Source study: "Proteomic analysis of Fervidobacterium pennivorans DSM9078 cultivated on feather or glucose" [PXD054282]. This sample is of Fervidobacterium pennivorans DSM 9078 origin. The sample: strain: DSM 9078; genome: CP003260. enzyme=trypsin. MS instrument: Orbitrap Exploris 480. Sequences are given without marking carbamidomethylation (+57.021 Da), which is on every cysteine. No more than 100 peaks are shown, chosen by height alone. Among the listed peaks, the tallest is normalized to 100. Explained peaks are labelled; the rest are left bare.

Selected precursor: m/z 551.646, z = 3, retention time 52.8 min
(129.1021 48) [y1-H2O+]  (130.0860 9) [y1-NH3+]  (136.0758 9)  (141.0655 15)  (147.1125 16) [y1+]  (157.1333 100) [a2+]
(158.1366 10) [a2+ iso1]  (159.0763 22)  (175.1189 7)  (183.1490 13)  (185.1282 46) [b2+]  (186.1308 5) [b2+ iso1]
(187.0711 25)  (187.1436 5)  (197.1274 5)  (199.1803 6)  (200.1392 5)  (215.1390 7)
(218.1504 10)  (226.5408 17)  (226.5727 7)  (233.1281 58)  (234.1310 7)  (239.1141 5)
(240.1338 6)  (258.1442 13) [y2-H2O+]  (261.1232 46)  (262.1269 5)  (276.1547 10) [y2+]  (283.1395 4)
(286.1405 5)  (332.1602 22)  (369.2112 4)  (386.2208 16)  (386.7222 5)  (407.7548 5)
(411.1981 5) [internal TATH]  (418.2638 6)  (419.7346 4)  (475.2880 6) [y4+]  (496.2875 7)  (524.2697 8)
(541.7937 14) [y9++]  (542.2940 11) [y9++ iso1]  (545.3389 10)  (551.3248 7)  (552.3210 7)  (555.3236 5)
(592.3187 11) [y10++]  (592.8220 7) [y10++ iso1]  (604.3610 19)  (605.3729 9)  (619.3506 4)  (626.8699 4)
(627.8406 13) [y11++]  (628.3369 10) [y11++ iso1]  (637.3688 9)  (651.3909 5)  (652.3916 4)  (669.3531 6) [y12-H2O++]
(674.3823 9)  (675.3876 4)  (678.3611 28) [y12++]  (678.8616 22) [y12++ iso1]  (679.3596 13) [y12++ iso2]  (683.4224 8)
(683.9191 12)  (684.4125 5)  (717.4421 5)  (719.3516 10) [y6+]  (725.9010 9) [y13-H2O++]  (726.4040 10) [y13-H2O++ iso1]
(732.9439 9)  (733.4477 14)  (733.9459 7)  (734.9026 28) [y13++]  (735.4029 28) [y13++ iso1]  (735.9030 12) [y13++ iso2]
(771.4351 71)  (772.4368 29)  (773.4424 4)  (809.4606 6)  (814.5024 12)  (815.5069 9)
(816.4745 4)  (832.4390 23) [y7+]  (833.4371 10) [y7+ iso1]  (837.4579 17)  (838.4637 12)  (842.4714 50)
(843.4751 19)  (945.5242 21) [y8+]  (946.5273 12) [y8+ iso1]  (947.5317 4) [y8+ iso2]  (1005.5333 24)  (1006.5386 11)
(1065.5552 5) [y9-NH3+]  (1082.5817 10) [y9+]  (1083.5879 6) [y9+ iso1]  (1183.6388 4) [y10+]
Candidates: {"ALLTATHLLDEAKEK": "high, 99%"}
Modifications: none; Theoretical neutral mass: 1651.9145 Da; Cleavages seen: 11 of 14; Source protein: Dihydrolipoyl dehydrogenase (Ferpe_0825, H9UBP8); Protein positions: 50-64; Organism: Fervidobacterium pennivorans; Residues the ladder does not order: A1-L2, D10-E11, A12-K13
Further peaks fit a co-eluting peptide: GEVLRPGQPISVSLAK [z=3] - 187.0711 (b2+), 218.1504 (y2+), 286.1405 (b3+), 418.2638 (y4+), 555.3236 (b5+), 604.3610 (y6+), 814.5024 (y8+), 837.4579 (b8+)